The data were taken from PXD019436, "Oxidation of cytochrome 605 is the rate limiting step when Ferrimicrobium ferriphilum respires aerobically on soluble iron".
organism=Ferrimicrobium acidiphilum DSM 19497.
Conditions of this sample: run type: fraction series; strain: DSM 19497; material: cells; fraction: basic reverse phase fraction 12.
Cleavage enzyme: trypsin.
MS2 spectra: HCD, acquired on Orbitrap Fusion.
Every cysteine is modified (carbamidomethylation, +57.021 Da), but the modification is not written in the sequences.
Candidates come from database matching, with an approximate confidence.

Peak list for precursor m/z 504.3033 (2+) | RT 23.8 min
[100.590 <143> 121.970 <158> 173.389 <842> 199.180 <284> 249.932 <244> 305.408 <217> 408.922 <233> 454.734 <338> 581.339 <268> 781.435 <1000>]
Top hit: LLAEHLGVR
Confidence in the match: possible, 60%
Neutral mass: 1006.592 Da
Annotation: y7+ 781.435, a2+ 199.180